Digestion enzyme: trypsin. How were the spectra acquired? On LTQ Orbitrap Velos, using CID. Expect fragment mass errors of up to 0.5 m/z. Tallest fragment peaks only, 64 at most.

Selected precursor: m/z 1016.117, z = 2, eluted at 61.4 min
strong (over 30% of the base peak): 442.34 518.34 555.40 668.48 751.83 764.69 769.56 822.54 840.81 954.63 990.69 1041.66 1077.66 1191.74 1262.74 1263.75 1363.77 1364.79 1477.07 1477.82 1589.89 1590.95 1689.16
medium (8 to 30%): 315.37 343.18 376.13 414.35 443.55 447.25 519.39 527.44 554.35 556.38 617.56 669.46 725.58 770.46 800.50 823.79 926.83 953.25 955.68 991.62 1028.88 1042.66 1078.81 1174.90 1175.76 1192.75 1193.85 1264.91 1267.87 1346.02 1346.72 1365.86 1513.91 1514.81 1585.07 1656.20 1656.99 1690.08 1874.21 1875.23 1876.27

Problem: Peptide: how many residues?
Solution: Residues: 15.

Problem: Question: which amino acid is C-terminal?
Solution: K (lysine).

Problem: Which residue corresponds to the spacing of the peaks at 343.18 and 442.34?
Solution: The gap equals 99.16 and corresponds to valine (V), which has a residue mass of 99.07.

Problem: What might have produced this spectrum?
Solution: [TMT6plex]-IVIITANSPEFVAAK[TMT6plex]
Match probability: 0.99

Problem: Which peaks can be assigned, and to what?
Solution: {"a(1)": 315.37, "b(1)": 343.18, "a(2)": 414.35, "b(2)": 442.34, "y(2)": 447.25, "y(3)": 518.34, "y(3) isotope": 519.39, "a(3)": 527.44, "b(3)": 555.40, "b(3) isotope": 556.38, "y(4)": 617.56, "b(4)": 668.48, "b(4) isotope": 669.46, "y(5)": 764.69, "b(5)": 769.56, "b(5) isotope": 770.46, "b(6)-H2O": 822.54, "b(7)": 954.63, "b(7) isotope": 955.68, "y(7)": 990.69, "y(7) isotope": 991.62, "b(8)": 1041.66, "b(8) isotope": 1042.66, "y(8)": 1077.66, "y(8) isotope": 1078.81, "y(9)": 1191.74, "y(9) isotope": 1192.75, "y(10)": 1262.74, "y(10) isotope": 1263.75, "b(10)": 1267.87, "y(11)-NH3": 1346.72, "y(11)": 1363.77, "y(11) isotope": 1364.79, "b(12)": 1513.91, "b(12) isotope": 1514.81, "b(13)": 1585.07, "y(13)": 1589.89, "y(13) isotope": 1590.95, "y(14)": 1689.16, "y(14) isotope": 1690.08}

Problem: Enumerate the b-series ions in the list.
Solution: b1, b2, b3, b4, b5, b7, b8, b10, b12 and b13.

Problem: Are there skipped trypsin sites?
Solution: No.

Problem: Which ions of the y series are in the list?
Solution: y2, y3, y4, y5, y7, y8, y9, y10, y11, y13 and y14.

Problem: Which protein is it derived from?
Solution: Malate dehydrogenase (PECAL_2P29950, A0A8J2SMG9), residues 171 to 185.